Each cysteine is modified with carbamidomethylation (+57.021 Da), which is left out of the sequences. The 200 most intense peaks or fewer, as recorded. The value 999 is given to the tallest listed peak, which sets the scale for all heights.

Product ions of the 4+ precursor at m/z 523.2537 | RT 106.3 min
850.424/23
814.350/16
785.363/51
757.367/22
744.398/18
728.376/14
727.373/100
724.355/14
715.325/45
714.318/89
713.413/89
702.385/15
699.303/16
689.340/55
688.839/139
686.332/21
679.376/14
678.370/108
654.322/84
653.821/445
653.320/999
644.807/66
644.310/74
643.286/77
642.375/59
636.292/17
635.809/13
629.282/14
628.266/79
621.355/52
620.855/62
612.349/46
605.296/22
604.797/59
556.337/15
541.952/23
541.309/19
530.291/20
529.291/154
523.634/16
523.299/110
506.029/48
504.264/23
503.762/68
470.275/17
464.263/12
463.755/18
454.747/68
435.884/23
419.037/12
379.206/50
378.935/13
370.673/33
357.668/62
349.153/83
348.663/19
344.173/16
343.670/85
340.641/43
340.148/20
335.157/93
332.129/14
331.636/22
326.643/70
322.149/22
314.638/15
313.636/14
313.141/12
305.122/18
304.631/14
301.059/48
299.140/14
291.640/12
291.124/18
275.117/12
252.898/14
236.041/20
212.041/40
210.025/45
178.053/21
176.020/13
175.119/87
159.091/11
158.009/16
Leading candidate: SGNRNNAAPSDRGDWIGFR - 0.99
Mods: none | Calculated mass: 2088.9838 Da | Error: +0.9 ppm | Matched intensity: 62% | Cleavages seen: 9 of 18 | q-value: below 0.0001 | Protein: PvdO (pvdO, Q9I185) | Position in protein: 261-279 | Protein's organism: Pseudomonas aeruginosa | Order not shown by the fragments: S1-N6, S10-D11, G13-D14, W15-I16, G17-F18
Marked peaks: y1+ +R 175.119; y3+ +GF 379.206; y5+ +WI 678.370; y7+ +GD 850.424; y8++ +R 503.762; y10++ +SD 604.797; y11++ +P 653.320; y11+++ 435.884; y12++ +A 688.839; y13++ +A 724.355; b6+ 643.286; b6++ 322.149; b7+ +A 714.318; b7++ 357.668; b8+ +A 785.363; y11-H2O++ 644.310; b6-H2O++ 313.141; b6-NH3++ 313.636; b7-H2O++ 348.663; b7-NH3++ 349.153; a7+ 686.332; a8+ 757.367; internal PSDRGD 628.266; immonium W 159.091; y8++ 13C 504.264; y10++ 13C 605.296; y11-H2O++ 13C 644.807; y11++ 13C 653.821; y11++ 13C2 654.322; y5+ 13C 679.376; y12++ 13C 689.340; b7+ 13C 715.325

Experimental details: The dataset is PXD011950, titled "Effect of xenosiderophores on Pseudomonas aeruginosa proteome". The sample derives from Pseudomonas aeruginosa PAO1. Sample conditions: strain: PAO1; material: cell lysate; medium: iron-starvation medium. The protease here was trypsin. Instrument = Q Exactive.